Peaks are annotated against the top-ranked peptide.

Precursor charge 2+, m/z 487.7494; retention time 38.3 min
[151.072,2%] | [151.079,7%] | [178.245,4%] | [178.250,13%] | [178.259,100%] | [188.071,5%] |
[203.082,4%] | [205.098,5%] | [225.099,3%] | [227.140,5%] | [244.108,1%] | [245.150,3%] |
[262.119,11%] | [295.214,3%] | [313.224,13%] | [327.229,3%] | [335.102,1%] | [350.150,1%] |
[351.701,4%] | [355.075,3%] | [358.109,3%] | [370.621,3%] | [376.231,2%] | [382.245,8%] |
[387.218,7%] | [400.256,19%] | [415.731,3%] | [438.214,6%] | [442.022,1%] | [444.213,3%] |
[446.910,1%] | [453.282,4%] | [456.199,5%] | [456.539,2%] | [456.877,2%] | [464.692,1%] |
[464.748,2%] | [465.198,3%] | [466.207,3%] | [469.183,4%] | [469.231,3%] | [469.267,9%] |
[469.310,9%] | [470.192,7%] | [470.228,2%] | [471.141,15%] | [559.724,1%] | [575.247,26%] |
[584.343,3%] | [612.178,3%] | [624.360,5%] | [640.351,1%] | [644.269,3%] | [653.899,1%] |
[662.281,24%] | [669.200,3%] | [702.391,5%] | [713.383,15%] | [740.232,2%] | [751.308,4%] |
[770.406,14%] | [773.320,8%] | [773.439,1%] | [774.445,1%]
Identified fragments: y1 205.098, y2 262.119, y5 575.247, y6 662.281, b3 313.224, b4 400.256, b6 584.343, b7 713.383, b8 770.406, y2-H2O 244.108, y6-H2O 644.269, b3-H2O 295.214, b4-H2O 382.245
Rank 1: KAISPSEGW
Est. probability: 99%
Next best: nothing close
Intensity explained: 33%; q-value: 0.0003; Precursor neutral mass: 973.484 Da; Stretches of unproven order: K1-I3, P5-S6

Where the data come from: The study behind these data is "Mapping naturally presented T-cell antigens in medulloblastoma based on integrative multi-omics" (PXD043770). Species of origin: Homo sapiens. The sample: material: brain tumor tissue; clinical group: medulloblastoma; extract: HLA class I immunoprecipitation (W6/32). The peptides were not produced by a protease digestion step. Instrument: Orbitrap Fusion Lumos; fragmentation: CID.